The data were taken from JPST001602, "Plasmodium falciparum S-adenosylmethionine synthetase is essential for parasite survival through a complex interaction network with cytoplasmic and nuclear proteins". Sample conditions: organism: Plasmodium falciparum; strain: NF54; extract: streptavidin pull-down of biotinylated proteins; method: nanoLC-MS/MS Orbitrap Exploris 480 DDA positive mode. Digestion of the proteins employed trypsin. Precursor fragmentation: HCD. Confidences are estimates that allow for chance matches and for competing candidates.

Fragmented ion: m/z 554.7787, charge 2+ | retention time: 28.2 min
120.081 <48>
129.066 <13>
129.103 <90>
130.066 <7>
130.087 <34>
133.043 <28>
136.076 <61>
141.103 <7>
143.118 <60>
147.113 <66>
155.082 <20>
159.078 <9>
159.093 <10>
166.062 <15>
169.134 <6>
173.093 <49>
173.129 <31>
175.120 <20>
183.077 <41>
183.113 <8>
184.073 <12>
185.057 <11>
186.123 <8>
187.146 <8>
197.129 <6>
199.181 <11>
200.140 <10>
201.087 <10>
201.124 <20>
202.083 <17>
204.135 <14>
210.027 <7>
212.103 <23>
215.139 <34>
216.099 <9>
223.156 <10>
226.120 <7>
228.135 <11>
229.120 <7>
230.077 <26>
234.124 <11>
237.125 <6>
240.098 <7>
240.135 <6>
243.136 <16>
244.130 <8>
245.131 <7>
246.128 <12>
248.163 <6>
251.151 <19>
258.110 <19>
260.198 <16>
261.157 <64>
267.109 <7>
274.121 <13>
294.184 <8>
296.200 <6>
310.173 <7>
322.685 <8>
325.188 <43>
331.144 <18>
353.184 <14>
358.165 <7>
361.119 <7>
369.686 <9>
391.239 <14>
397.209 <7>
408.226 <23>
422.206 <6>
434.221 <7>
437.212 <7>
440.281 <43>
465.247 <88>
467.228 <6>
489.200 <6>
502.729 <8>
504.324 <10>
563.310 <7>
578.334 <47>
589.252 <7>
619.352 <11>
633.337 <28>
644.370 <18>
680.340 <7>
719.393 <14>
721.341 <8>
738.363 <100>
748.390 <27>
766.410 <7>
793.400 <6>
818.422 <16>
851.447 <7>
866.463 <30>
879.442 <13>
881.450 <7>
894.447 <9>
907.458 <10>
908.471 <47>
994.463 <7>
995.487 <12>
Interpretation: EAGIC[+57.0215]IGFGGK [99%]
Mods: carbamidomethylation on C5
Formula: C48H77N13O15S
Error: +4.1 ppm
Observed mass: 1107.543 Da
Stretches of unproven order: E1-A2
Explained peaks: 120.081 -> F immonium, 129.103 -> y1-H2O, 130.087 -> y1-NH3, 133.043 -> C(cam) immonium, 147.113 -> y1, 173.093 -> a2, 183.077 -> b2-H2O, 186.123 -> y2-H2O, 201.087 -> b2, 204.135 -> y2, 240.098 -> b3-H2O, 244.130 -> y3-NH3, 258.110 -> b3, 261.157 -> y3, 331.144 -> int(GIC[+57.0215]), 353.184 -> b4-H2O, 369.686 -> y7 2+, 408.226 -> y4, 465.247 -> y5, 578.334 -> y6, 721.341 -> y7-NH3, 738.363 -> y7, 851.447 -> y8, 908.471 -> y9